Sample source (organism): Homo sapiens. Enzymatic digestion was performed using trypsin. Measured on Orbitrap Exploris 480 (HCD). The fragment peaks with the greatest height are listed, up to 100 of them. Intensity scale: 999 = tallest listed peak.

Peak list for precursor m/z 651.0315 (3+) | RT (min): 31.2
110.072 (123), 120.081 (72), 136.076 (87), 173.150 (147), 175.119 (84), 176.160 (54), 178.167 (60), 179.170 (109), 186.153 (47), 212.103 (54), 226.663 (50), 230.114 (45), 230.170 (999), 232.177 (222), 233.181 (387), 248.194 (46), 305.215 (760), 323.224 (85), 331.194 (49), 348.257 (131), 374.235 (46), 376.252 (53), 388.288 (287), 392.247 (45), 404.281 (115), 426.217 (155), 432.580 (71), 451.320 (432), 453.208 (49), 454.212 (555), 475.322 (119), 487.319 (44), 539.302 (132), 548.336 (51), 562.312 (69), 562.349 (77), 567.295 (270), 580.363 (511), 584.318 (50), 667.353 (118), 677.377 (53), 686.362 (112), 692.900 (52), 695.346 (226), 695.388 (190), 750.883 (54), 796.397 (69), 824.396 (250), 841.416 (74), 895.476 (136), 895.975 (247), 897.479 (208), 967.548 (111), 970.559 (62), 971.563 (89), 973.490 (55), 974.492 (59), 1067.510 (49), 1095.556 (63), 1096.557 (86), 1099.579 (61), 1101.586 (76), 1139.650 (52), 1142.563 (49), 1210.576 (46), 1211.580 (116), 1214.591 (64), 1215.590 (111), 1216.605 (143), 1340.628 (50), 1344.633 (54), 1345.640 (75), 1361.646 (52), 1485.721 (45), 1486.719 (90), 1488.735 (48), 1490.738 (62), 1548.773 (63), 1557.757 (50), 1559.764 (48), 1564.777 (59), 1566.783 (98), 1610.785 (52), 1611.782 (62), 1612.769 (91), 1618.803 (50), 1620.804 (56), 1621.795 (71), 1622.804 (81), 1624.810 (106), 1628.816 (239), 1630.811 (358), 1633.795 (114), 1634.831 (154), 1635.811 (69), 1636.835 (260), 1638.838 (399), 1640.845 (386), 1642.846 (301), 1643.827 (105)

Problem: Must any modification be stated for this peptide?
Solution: Yes (a TMTpro tag on the N-terminus, methylthio (MMTS) blocking on C1, a TMTpro tag on K5 and a TMTpro tag on K8).

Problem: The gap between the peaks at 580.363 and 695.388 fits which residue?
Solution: Gap: 115.025 | Match: aspartate (D) | Residue mass: 115.027

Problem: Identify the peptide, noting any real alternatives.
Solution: [+304.2071]-C[+45.9877]IQEK[+304.2071]DEK[+304.2071]
Confidence in the match: 0.99

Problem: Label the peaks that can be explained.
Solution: intact tag at 305.215; a1 at 426.217; y1 at 451.320; b1 at 454.212; a2 at 539.302; y2-H2O at 562.349; b2 at 567.295; y2 at 580.363; a3 at 667.353; y3-H2O at 677.377; b6++ at 686.362; y6++ at 692.900; y3 at 695.388; b7++ at 750.883; a4 at 796.397; b4 at 824.396

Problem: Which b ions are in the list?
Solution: b1, b2, b4, b6 and b7.

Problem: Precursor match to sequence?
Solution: The deviation from the calculated m/z of 651.0318 is -0.5 ppm.